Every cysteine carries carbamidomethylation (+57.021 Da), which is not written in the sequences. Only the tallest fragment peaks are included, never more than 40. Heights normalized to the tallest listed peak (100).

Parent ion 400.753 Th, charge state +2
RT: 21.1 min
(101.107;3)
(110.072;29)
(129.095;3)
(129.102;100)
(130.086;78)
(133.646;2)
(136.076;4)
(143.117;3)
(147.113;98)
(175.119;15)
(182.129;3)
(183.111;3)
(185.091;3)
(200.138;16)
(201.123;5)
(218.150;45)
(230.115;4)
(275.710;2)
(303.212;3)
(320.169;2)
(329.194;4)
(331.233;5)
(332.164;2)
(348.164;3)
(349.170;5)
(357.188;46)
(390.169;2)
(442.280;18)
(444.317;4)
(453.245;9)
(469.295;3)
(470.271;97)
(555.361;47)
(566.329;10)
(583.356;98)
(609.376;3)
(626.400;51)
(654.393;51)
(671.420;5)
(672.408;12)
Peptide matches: {"RAEILAK": "60%"}
Assignments:
- 101.11: imm. K
- 129.10: y1-H2O
- 130.09: y1-NH3
- 147.11: y1
- 200.14: y2-H2O
- 201.12: y2-NH3
- 218.15: y2
- 329.19: a3
- 331.23: y3
- 357.19: b3
- 442.28: a4
- 444.32: y4
- 453.25: b4-NH3
- 470.27: b4
- 555.36: a5
- 566.33: b5-NH3
- 583.36: b5
- 626.40: a6
- 654.39: b6

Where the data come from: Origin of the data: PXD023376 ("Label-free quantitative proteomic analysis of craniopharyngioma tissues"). This one is from Homo sapiens. The sample: material: tumor tissue; clinical group: adamantinomatous craniopharyngioma. The proteins had been digested by trypsin. For these measurements the instrument was Q Exactive Plus and fragmentation was done by HCD.